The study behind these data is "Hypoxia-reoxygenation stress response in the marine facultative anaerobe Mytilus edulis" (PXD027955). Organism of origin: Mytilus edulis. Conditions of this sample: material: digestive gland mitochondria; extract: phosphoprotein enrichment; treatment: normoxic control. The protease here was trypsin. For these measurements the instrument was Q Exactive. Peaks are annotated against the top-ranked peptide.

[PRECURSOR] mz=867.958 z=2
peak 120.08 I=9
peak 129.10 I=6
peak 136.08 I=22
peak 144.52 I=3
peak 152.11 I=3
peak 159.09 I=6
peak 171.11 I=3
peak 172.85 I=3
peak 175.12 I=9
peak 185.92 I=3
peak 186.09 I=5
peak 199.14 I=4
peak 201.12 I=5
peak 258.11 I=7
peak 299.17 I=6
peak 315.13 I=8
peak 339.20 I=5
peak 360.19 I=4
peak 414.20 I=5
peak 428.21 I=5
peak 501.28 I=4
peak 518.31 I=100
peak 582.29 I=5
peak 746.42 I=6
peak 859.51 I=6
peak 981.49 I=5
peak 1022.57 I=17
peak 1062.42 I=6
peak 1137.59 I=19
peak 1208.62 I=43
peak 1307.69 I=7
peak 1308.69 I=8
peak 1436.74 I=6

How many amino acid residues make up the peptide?
The peptide has 15 residues.

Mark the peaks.
518.31 y4+, 1208.62 y10+, 136.08 immonium Y, 1137.59 y9+, 1022.57 y8+, 120.08 immonium F, 175.12 y1+, 315.13 internal GQE, 1308.69 y11+ 13C, 1307.69 y11+, 258.11 internal QE, 1436.74 y12+, 299.17 b3+, 859.51 y7+, 746.42 y6+, 186.09 internal GQ, 428.21 b4+, 414.20 internal GQEV, 501.28 y4-NH3+, 171.11 b2+

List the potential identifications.
IGQEVADYLLDPVFR
P(correct): 99%